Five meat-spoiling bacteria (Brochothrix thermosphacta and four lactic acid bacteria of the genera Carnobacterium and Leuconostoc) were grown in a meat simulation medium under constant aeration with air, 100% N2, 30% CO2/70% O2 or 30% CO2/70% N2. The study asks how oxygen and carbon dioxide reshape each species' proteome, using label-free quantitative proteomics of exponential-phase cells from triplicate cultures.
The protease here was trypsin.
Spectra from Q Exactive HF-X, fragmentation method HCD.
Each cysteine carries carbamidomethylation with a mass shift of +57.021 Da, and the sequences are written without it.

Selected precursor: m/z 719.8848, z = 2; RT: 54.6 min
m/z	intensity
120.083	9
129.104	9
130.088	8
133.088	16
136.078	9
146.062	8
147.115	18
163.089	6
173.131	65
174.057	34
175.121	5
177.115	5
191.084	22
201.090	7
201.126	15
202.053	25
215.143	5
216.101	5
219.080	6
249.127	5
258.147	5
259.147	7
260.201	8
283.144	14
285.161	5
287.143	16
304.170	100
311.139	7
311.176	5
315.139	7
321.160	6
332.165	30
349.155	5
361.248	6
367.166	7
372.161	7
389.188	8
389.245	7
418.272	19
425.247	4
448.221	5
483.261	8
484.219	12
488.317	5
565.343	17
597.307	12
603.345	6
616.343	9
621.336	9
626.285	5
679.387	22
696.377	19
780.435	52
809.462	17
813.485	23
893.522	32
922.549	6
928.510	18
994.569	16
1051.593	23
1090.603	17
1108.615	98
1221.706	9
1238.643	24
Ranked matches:
1. SLGN[-17.0265]GVDPIDVIEK (confidence 70%)
Precursor neutral mass: 1437.755 Da
Fragment annotation:
- a2, 173.131
- y12, 1238.643
- y7, 813.485
- y8, 928.510
- y1, 147.115
- b2, 201.126
- y1-18, 129.104
- y1-17, 130.088
- y3, 389.245
- y5, 603.345
- y4, 488.317
- b3, 258.147
- b7, 626.285